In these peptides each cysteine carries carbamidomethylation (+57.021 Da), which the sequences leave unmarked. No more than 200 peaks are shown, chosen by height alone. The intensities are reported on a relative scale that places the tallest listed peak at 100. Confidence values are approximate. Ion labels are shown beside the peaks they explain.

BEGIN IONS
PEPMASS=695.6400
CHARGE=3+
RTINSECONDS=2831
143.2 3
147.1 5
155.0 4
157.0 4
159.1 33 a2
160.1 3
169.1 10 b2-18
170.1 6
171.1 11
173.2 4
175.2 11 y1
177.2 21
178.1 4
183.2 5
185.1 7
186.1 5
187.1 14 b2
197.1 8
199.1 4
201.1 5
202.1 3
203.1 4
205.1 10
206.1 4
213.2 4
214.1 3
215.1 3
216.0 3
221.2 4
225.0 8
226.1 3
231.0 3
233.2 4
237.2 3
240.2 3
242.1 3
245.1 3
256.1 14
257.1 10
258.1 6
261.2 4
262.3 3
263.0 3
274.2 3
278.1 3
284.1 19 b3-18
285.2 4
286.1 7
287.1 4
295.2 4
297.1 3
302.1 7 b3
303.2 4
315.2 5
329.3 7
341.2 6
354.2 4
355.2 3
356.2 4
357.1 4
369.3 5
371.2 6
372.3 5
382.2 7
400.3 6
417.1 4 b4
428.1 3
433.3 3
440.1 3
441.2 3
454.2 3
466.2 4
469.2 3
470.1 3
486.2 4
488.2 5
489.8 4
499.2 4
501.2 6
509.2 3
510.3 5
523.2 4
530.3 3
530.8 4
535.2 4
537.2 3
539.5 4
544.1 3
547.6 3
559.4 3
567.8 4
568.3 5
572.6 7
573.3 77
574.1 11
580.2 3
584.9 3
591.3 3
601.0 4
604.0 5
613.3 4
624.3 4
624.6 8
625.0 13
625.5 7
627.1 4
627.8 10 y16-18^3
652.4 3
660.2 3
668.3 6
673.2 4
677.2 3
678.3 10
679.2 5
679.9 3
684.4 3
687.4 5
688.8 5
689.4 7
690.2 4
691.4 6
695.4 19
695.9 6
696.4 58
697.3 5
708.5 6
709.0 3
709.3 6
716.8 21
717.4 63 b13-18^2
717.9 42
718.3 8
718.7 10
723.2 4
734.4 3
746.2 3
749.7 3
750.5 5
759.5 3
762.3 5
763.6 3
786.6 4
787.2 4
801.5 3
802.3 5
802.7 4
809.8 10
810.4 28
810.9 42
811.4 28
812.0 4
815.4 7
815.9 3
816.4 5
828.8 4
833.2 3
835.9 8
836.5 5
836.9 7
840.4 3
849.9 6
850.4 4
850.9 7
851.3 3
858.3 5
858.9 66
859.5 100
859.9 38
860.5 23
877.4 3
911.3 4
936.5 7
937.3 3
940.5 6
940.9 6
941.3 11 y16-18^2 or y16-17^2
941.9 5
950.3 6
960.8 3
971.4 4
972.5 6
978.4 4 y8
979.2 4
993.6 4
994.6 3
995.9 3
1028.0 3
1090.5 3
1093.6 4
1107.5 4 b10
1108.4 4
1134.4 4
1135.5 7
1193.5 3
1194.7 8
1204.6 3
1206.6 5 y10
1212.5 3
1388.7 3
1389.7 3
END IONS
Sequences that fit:
1. DADDAVYELN[+0.9840]SKELCGER - 95%
PTMs: deamidation on N10
Molecular formula: C85H133N23O36S
Calculated mass: 2083.9004 Da
Backbone bonds with an ion: 6 of 17
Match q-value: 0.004
Organism: Mus musculus
Order not fixed by the main ion series: D1-A2, A5-E8, L9-N10, S11-E17

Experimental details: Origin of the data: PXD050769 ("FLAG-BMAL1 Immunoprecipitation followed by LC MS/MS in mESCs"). Sample origin: Mus musculus. Experimental condition: strain: embryonic stem cells; material: nuclear extract; genotype: FLAG-BMAL1 expressing; treatment: anti-FLAG immunoprecipitation; extract: anti-FLAG pull-down, on-bead tryptic digest. Enzyme: trypsin. The instrument in this experiment was LTQ Orbitrap; ions were fragmented by HCD. Fragment masses are of low resolution, good to about 0.5 m/z.